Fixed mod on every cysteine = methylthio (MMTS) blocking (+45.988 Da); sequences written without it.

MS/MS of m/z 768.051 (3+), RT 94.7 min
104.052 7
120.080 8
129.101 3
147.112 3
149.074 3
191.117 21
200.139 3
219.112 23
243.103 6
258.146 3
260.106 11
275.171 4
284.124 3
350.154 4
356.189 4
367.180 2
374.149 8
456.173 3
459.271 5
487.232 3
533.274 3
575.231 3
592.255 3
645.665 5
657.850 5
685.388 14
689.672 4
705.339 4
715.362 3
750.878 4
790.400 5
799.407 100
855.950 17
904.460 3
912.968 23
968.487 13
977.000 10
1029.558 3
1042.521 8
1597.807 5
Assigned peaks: 799.41 [y15++]; 219.11 [b2]; 912.97 [y17++]; 191.12 [a2]; 855.95 [y16++]; 685.39 [y6]; 968.49 [y18-NH3++]; 260.11 [internal-MQ]; 977.00 [y18++]; 374.15 [internal-MQN]; 1042.52 [y19++]; 120.08 [imm(F)]; 104.05 [imm(M)]; 657.85 [y12++]; 790.40 [y15-H2O++]; 1597.81 [y15]; 705.34 [b6]; 350.15 [b3]; 750.88 [y14++]; 275.17 [y2]; 715.36 [y13++]; 575.23 [b5-NH3]; 487.23 [internal-MQNL]; 1029.56 [y9]; 129.10 [y1-H2O]; 904.46 [y17-NH3++]; 456.17 [internal-PADGD]; 592.26 [b5]; 258.15 [y2-NH3]; 284.12 [internal-PAD]; 147.11 [y1]
Putative peptide: AFMQNLPADGDLTKDPEALQK, 0.99
Modified residues: none | Chemical formula: C100H160N26O34S | Calculated mass: 2301.1311 Da | Intensity explained: 90% | Bonds covered: 12 of 20 | Source protein: TipAS domain-containing protein (HPBE_LOCUS325, A0A3P7U868) | Protein positions: 152-172 | Protein's organism: Heligmosomoides polygyrus | Precursor neutral mass: 2301.131 Da | Order not shown by the fragments: A1-F2, G10-L12, T13-D15, P16-L19

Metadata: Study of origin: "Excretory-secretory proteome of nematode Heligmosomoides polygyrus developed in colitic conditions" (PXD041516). Species: Heligmosomoides polygyrus bakeri. The digestion used trypsin. Instrument | LTQ Orbitrap Elite.